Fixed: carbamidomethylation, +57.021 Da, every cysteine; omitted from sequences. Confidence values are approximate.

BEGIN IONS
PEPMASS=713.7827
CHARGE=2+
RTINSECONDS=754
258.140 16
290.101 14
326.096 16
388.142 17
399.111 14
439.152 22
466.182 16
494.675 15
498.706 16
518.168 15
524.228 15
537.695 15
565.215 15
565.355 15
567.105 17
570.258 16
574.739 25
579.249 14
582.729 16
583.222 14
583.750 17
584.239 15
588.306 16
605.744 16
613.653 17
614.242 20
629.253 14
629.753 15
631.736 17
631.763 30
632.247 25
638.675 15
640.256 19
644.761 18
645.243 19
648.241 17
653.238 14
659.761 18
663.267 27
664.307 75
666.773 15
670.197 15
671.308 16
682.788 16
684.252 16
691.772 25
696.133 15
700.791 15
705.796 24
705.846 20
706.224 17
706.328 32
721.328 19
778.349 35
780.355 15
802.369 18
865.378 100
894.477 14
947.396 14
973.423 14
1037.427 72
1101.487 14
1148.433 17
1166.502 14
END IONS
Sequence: TCQGDSGGPLM[+15.9949]CK
Match confidence: 98%
Modified residues: oxidation on M11
Explained intensity: 28%
Neutral mass: 1425.551 Da
Order not shown by the fragments: C2-Q3, G4-D5, P9-K13
Fragment assignments: y5 (664.307), y6 (721.328), y7 (778.349), y8 (865.378), y10 (1037.427), y12^2 (663.267), y10-64 (973.423), y11-64 (1101.487), QGDS internal (388.142)

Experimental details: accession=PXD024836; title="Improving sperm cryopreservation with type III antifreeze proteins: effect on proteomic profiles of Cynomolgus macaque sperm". The digesting enzyme was trypsin. The spectra were recorded on timsTOF Pro.